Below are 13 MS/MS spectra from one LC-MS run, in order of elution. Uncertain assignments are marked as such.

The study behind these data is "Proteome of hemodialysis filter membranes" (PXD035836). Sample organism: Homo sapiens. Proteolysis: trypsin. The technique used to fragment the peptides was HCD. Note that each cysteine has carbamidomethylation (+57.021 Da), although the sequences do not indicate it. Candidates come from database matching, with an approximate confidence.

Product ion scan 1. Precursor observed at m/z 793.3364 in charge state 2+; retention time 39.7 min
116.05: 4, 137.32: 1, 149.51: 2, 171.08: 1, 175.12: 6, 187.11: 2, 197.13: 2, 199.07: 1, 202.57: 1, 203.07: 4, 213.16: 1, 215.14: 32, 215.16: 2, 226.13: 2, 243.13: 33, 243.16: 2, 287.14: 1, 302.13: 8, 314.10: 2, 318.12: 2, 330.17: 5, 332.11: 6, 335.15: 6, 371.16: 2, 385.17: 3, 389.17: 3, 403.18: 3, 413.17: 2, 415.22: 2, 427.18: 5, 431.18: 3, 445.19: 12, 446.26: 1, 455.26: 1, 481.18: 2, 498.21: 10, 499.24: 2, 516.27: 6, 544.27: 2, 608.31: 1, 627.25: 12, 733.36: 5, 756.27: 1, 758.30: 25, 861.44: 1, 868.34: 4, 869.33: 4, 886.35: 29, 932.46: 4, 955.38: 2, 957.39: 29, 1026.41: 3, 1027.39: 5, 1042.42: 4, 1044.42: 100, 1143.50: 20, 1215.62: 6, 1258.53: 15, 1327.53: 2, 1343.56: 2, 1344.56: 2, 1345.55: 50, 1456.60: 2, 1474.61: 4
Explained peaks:
y1 +R 175.12
y2 +C 335.15
y5 +M(ox)E(-h2o)Y 756.27
y7 +AQ 955.38
y8 +S 1042.42
b2 +LE 243.13
b3 +S 330.17
b4 +D 445.19
b5 +V 544.27
y2-NH3 318.12
y3-NH3 481.18
b4-H2O 427.18
a2 215.14
a5 516.27
internal SAQ 287.14
internal SDV 302.13
internal ESD-H2O 314.10
internal ESD 332.11
internal SDVS 389.17
internal ESDV 431.18
Assignment: LESDVSAQM(ox)E(-h2o)YCR
How sure: 65%
Next best: LESDVS(-h2o)AQM(ox)EYCR (confidence 15%)
The fragments leave the site open.

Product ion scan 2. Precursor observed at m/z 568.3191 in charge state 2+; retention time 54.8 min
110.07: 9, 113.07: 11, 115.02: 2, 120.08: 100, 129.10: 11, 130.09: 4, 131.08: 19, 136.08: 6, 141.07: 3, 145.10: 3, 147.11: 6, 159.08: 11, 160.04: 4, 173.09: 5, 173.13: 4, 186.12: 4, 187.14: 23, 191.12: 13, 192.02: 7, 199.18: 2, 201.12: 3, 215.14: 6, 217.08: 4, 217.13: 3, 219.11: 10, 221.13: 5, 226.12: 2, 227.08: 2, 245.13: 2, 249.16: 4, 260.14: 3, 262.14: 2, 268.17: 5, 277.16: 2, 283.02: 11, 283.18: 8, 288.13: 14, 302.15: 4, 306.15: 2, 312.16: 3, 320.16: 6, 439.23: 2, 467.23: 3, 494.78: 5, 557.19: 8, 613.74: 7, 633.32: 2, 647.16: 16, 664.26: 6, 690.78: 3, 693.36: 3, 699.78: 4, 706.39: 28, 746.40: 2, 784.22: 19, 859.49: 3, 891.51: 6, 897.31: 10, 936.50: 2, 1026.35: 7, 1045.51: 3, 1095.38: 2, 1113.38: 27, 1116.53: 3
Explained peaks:
y3 +YTR 439.23
y6 +PGI 706.39
y8 +GK 891.51
y9++ +P 494.78
b2 +FP 245.13
a2 217.13
internal PGI 268.17
internal PGK 283.18
imm F 120.08
imm Y 136.08
Assignment: FPGKPGIYTR
How sure: 70%
Next best: none close

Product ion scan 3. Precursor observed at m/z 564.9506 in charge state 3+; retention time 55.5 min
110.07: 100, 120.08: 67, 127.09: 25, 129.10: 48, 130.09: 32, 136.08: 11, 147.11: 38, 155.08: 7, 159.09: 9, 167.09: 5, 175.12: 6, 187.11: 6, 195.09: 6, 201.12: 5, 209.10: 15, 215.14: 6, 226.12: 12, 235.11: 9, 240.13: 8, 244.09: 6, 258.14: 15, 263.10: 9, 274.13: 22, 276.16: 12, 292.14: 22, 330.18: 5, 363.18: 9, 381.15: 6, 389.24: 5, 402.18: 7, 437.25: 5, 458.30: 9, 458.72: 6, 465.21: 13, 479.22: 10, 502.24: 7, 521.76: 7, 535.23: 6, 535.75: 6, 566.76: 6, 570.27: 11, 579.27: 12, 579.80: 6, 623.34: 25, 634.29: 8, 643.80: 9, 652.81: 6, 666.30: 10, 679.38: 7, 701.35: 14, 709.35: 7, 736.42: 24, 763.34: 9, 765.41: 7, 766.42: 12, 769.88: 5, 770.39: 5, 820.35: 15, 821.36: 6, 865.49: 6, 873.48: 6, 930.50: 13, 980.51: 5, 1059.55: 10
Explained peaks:
y1 +K 147.11
y2 +E 276.16
y3 +L 389.24
y5 +SF 623.34
y6 +L 736.42
y7 +H 873.48
y7++ 437.25
y8 +G 930.50
y9 +E 1059.55
y13++ 701.35
y14++ +H 769.88
b2 +GP 155.08
b3 +H 292.14
b4 +A 363.18
b6 +GD 535.23
b7 +V 634.29
b8 +E 763.34
b9 +G 820.35
b10++ +H 479.22
b11++ +L 535.75
b12++ +S 579.27
b13++ +F 652.81
b14++ +L 709.35
y1-H2O 129.10
y1-NH3 130.09
y2-H2O 258.14
y9-NH3++ 521.76
b3-H2O 274.13
b12-H2O++ 570.27
b13-H2O++ 643.80
a2 127.09
internal GH-CO 167.09
internal GH 195.09
internal LS 201.12
internal HA 209.10
internal SF 235.11
internal AGD 244.09
internal HAGD 381.15
imm H 110.07
imm F 120.08
Assignment: GPHAGDVEGHLSFLEK
How sure: 99%
Next best: none close

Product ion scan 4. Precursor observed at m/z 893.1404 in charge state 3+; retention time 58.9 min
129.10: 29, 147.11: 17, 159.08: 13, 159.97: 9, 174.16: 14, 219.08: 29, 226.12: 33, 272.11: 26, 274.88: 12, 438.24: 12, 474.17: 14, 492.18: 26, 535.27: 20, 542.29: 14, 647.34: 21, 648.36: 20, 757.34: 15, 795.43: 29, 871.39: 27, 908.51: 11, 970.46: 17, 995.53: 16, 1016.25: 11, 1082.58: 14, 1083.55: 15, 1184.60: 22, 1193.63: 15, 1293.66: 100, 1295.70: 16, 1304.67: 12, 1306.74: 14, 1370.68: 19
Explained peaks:
y1 +K 147.11
y6 757.34
y7 +N 871.39
y8 +V 970.46
y9 +L 1083.55
y9++ 542.29
y10 +T 1184.60
y12 +SV 1370.68
b12 1193.63
b13 +I 1306.74
y1-H2O 129.10
b5-H2O 438.24
b7-H2O 648.36
Assignment: APSSLPLRGDAQISVTLVNHSEQEK at M+1
How sure: 90%
Next best: none close

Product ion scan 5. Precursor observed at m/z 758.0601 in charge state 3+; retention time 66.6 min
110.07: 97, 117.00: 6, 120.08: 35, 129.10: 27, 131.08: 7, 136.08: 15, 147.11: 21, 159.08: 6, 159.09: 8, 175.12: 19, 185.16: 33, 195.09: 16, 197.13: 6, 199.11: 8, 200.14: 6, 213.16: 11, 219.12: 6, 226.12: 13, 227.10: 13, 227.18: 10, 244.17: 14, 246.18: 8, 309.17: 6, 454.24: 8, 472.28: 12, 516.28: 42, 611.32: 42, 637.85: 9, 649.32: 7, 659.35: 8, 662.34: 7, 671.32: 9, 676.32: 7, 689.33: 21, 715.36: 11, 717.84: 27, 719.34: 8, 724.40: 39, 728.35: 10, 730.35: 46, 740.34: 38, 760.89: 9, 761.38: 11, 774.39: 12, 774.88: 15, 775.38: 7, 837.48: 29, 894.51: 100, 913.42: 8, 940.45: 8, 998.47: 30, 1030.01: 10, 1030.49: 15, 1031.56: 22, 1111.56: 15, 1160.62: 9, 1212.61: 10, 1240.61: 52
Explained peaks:
y1 +R 175.12
y5 611.32
y6 +I 724.40
y7 +L 837.48
y8 +G 894.51
y9 +H 1031.56
y9++ 516.28
y10 +E 1160.62
y18++ 1030.01
b2 +IV 213.16
b6 715.36
b9 +PGE 998.47
b10 +L 1111.56
b11 +E 1240.61
b12++ +H 689.33
b13++ +G 717.84
b14++ +L 774.39
a2 185.16
a11 1212.61
internal HG 195.09
internal APG 226.12
internal LI 227.18
imm H 110.07
imm F 120.08
b14++ 13C 774.88
Assignment: IVDCRAPGELEHGLITFSTR at M+1
How sure: 99%
Next best: none close

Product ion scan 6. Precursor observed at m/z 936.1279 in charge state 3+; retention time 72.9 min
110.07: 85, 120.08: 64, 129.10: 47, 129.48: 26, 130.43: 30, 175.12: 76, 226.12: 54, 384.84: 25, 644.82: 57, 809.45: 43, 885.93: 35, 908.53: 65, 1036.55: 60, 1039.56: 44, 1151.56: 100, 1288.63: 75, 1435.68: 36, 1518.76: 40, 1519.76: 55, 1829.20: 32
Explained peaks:
y8 1036.55
y9 +D 1151.56
y10 +H 1288.63
y10++ 644.82
y11 +F 1435.68
b7 809.45
b8 +V 908.53
b9 +M 1039.56
b13 1518.76
b15++ +HD 885.93
y1-H2O 129.10
imm H 110.07
imm F 120.08
b13 13C 1519.76
Assignment: LVRPEVDVMCTAFHDNEET(fo)FLKK
How sure: 25%
Next best: LVRPEVDVMCTAFHDNEETFLK(fo)K (confidence 10%)
The fragments leave the site open.

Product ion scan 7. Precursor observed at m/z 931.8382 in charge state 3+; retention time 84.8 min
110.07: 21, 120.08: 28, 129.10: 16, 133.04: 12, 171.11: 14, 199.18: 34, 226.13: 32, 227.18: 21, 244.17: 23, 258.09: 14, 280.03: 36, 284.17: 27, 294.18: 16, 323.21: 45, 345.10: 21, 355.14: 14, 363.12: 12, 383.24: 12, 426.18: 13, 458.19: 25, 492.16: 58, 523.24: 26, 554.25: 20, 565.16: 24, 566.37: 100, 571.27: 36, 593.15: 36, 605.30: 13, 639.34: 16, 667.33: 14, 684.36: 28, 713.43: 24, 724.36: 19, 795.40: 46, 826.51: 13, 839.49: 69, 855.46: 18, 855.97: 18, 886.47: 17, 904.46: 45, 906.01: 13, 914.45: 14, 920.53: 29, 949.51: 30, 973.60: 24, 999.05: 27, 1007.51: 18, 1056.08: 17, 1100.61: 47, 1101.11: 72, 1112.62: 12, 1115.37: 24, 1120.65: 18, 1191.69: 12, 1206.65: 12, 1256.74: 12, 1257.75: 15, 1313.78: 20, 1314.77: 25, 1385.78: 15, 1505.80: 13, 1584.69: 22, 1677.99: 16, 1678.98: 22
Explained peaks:
y2 +HK 284.17
y3 +V 383.24
y8 920.53
y10 +TV 1120.65
y11 +A 1191.69
y19++ 949.51
y20++ +V 999.05
b2 +LL 227.18
b5 +NDD 571.27
b6 +L 684.36
y1-H2O 129.10
b3-H2O 323.21
b5-NH3 554.25
b6-NH3 667.33
a2 199.18
internal NDD 345.10
internal LNDD 458.19
imm H 110.07
imm F 120.08
Assignment: LLNDDLIVSTGFGSGLATVHVTTVVHK
How sure: 90%
Next best: none close

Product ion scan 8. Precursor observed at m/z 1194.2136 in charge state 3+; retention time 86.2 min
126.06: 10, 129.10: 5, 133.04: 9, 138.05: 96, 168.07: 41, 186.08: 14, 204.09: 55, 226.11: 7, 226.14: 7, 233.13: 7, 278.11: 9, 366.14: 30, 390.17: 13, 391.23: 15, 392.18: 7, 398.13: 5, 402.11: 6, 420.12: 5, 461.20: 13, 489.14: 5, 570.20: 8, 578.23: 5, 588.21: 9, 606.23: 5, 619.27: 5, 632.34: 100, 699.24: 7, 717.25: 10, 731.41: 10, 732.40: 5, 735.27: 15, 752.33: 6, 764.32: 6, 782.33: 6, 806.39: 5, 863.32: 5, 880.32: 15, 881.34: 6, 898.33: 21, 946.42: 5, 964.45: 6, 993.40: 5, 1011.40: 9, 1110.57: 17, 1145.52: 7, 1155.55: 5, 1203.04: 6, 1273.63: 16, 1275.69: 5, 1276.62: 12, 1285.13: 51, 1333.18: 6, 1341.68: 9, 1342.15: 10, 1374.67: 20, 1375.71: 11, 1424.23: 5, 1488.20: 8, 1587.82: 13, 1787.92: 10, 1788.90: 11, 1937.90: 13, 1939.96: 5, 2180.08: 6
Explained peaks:
y3 +PFK 391.23
y6 +PGS 632.34
y7 +V 731.41
y11 1110.57
y12 +Y 1273.63
y13 +T 1374.67
y15 +NV 1587.82
y17 +SL 1787.92
y21 2180.08
y24++ +PYE 1285.13
y25++ +I 1341.68
b4 420.12
b6 +SV 606.23
b7 +E 735.27
b8 +Y 898.33
b9 +I 1011.40
y1-H2O 129.10
y24-NH3++ 1276.62
b4-H2O 402.11
b5-H2O 489.14
b6-H2O 588.21
b7-H2O 717.25
b8-H2O 880.32
b9-H2O 993.40
internal YGG 278.11
internal PYE 390.17
internal VEY 392.18
internal PYEA 461.20
internal PYEAGT 619.27
imm C(cam) 133.04
Assignment: DGSCSVEYIPYEAGTYSLNVTYGGHQVPGSPFK at M+1
How sure: 60%
Next best: DGSCSVEYIPYEAGTYSLN(deam)VTYGGHQVPGSPFK (confidence 15%)
The 1 Da shift has two readings: isotope or deamidation.

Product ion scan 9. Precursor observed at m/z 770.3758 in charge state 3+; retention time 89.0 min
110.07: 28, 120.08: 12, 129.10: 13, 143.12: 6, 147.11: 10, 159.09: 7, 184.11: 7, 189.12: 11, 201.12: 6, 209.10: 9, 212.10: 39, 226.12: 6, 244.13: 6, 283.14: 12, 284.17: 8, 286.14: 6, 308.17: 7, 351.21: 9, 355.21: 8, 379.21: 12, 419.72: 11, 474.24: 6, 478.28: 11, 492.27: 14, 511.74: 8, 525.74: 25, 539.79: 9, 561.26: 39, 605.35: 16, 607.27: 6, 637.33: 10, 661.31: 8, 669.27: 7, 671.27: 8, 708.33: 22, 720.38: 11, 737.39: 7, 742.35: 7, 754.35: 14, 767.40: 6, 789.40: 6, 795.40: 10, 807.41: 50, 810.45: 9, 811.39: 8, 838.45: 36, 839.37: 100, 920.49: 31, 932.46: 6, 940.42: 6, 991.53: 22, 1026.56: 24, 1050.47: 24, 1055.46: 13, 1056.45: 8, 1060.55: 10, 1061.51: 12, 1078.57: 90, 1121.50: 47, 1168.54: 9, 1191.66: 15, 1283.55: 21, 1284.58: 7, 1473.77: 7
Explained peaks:
y2 +VA 189.12
y10 1026.56
b2 +DK 244.13
b5 +FSE 607.27
b6 +F 754.35
b7 +W 940.42
b8 +D 1055.46
b9 +L 1168.54
b10 +D 1283.55
b2-H2O 226.12
imm F 120.08
imm W 159.09
Assignment: DKFSEFWDLDPEVRPTSAVA
How sure: 90%
Next best: none close

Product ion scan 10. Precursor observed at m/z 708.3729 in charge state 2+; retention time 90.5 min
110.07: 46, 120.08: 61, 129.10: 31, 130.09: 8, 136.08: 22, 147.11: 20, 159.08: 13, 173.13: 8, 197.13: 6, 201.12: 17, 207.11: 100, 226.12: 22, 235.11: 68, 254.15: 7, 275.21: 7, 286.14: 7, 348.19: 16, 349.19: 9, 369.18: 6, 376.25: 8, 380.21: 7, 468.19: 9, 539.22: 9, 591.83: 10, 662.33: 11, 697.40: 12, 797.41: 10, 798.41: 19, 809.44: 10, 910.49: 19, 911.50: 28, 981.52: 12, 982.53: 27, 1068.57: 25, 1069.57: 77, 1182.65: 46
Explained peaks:
y1 +K 147.11
y2 +K 275.21
y3 +T 376.25
y6 +EEY 797.41
y7 +L 910.49
y8 +A 981.52
y9 +S 1068.57
b2 +SF 235.11
b3 +L 348.19
y1-H2O 129.10
y1-NH3 130.09
a2 207.11
internal SA 159.08
internal LS-CO 173.13
internal LS 201.12
imm F 120.08
imm Y 136.08
Assignment: SFLSALEEYTKK
How sure: 99%
Next best: none close

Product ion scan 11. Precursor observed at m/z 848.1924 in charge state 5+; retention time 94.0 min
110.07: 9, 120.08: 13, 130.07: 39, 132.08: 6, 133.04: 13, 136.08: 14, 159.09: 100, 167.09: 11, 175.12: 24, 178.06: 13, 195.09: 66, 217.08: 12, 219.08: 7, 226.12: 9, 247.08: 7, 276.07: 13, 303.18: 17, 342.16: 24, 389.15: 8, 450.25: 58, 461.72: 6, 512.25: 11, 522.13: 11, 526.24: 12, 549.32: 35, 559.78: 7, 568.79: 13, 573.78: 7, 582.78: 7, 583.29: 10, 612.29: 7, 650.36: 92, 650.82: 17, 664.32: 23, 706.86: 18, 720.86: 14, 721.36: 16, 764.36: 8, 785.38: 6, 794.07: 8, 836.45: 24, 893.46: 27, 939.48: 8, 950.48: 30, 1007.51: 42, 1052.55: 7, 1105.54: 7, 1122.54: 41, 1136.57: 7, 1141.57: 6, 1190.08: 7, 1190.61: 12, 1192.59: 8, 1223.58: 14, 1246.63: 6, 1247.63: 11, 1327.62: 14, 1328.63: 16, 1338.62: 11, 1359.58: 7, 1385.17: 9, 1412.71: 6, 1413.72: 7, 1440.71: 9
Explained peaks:
y1 +R 175.12
y2 +Q 303.18
y3 +F 450.25
y4 +V 549.32
y5 +T 650.36
y6 +W 836.45
y7 +G 893.46
y8 +G 950.48
y9 +G 1007.51
y10 +D 1122.54
y11 +T 1223.58
y11++ 612.29
y12 +D 1338.62
internal DT 217.08
internal DM-CO 219.08
internal DM 247.08
internal DC 276.07
internal LCD 389.15
internal CDMD 522.13
imm H 110.07
imm F 120.08
imm C(cam) 133.04
imm Y 136.08
imm W 159.09
Assignment: GYFLSGWHTIYLPDCRPLTVLCDMDTDGGGWTVFQR at M+3
How sure: 90%
Next best: none close

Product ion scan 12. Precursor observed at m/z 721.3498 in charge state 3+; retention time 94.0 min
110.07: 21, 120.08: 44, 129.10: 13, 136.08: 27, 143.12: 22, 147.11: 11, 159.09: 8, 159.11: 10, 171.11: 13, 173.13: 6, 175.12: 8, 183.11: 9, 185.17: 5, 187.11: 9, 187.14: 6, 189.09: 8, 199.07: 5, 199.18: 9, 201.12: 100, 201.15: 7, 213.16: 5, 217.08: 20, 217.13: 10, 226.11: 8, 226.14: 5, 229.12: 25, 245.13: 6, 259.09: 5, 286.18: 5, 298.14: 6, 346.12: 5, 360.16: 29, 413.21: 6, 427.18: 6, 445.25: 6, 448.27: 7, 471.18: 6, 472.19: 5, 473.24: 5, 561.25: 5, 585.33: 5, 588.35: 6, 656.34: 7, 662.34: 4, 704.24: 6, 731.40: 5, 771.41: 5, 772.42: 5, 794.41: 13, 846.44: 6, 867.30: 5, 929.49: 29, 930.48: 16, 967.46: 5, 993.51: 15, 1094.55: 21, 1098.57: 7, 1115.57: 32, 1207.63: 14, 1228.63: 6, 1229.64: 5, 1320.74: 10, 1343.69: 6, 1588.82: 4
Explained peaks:
y1 +K 147.11
y4 +STL 448.27
y5 +H 585.33
y6 +W 771.41
y8 +GT 929.49
y9 +W 1115.57
y10 +I 1228.63
y11 +D 1343.69
y13++ +PF 794.41
b2 +DL 229.12
y1-H2O 129.10
b3-H2O 298.14
b4-H2O 427.18
a2 201.12
internal ST 189.09
internal SE-H2O 199.07
internal SE 217.08
internal PF-CO 217.13
internal PF 245.13
internal SEE 346.12
internal PFD 360.16
internal PFDI 473.24
imm H 110.07
imm F 120.08
imm W 159.09
y6 13C 772.42
Assignment: DLSEEPFDIWGTWHSTLK at M+1
How sure: 99%
Next best: none close

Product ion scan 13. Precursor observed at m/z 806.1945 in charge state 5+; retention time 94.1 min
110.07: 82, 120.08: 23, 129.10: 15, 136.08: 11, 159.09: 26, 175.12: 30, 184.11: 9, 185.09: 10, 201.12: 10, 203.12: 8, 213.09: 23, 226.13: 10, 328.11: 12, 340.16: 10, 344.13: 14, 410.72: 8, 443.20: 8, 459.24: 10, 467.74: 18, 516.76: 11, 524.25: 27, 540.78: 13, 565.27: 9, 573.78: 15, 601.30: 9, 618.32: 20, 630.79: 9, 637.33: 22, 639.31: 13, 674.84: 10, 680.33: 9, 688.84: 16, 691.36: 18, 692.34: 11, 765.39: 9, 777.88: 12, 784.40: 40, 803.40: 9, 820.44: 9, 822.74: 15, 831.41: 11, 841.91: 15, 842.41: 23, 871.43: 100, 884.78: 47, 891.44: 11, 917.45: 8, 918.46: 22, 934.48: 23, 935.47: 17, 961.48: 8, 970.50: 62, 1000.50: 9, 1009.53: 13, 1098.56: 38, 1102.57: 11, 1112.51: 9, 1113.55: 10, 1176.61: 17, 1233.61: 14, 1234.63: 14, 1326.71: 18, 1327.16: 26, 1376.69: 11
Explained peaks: no assignments
Assignment: unknown